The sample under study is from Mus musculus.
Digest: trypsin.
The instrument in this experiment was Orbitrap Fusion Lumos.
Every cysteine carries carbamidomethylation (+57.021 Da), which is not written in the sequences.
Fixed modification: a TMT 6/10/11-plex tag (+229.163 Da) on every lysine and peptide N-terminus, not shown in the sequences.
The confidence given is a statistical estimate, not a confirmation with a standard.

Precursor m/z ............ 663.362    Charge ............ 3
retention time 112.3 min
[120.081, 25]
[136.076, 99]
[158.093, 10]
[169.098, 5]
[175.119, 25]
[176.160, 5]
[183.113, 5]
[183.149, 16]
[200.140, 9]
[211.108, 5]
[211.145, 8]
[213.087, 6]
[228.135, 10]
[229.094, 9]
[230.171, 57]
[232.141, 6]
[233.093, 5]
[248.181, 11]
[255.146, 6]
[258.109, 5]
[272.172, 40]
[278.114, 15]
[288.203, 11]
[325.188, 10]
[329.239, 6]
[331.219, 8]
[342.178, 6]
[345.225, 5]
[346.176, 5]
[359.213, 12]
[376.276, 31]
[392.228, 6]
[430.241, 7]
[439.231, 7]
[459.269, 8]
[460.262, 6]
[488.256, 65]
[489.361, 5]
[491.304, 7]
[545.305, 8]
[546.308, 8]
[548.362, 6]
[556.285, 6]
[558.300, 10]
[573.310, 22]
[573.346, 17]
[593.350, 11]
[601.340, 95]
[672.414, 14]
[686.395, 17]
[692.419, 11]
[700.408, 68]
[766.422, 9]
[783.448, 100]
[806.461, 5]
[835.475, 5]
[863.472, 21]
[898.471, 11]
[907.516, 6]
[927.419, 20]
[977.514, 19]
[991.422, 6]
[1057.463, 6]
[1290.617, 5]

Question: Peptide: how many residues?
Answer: 15 residues in total.

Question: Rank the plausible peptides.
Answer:
  EELVYNLDPLNNLGR (prob. 0.99)

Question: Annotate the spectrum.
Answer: [(136.076, "immonium Y"), (158.093, "y1-NH3"), (175.119, "y1"), (183.149, "int(PL-CO)"), (200.140, "int(NL-CO)"), (211.145, "int(PL)"), (213.087, "int(DP)"), (228.135, "int(NL)"), (229.094, "int(NN)"), (230.171, "intact tag"), (232.141, "y2"), (278.114, "int(YN)"), (325.188, "int(PLN)"), (331.219, "a1"), (342.178, "int(LNN)"), (345.225, "y3"), (359.213, "b1"), (392.228, "y7++"), (439.231, "int(PLNN)"), (459.269, "y4"), (460.262, "a2"), (488.256, "b2"), (556.285, "y5-NH3"), (573.310, "y5"), (573.346, "a3"), (601.340, "b3"), (672.414, "a4"), (686.395, "y6"), (700.408, "b4"), (766.422, "y7-NH3"), (783.448, "y7"), (835.475, "a5"), (863.472, "b5"), (898.471, "y8"), (977.514, "b6")]

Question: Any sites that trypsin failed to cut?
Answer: It has none.

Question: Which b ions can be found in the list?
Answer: b1, b2, b3, b4, b5 and b6.

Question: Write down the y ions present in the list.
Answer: y1, y2, y3, y4, y5, y6, y7 and y8.

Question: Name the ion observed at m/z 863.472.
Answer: Peak m/z 863.472 -> b5: the first 5 residues (EELVY), charge 1+.